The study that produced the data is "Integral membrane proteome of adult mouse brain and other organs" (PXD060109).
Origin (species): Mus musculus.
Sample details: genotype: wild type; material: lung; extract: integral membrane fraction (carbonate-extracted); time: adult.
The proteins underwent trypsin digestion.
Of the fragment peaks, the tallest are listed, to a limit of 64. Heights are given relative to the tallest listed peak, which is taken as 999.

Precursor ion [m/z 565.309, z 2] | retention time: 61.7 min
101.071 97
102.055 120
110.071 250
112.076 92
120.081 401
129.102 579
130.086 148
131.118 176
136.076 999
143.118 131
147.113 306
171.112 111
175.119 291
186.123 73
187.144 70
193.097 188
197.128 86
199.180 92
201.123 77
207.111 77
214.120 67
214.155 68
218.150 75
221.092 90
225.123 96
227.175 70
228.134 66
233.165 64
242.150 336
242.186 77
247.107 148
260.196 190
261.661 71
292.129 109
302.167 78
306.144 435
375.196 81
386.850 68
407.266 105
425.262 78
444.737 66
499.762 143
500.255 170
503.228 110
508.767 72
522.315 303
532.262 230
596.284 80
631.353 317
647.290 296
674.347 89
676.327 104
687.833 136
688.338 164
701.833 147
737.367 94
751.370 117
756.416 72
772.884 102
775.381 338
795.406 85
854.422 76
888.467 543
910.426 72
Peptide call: IQLKDWNGR
Est. probability: 99%
Not ruled out: n/a
Theoretical neutral mass: 1128.6040 Da
Intensity explained: 26%
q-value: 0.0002
From protein: Fibrinogen gamma chain (Fgg, Q8VCM7)
Protein positions: 273-281
Precursor neutral mass: 1128.603 Da
Fragment assignments: 175.119 y_1, 532.262 y_4, 647.290 y_5, 775.381 y_6, 888.467 y_7, 444.737 y_7++, 508.767 y_8++, 242.150 b_2, 499.762 y_8-H2O++, 500.255 y_8-NH3++, 225.123 b_2-NH3, 233.165 b_4-H2O++, 214.155 a_2, 101.071 immonium Q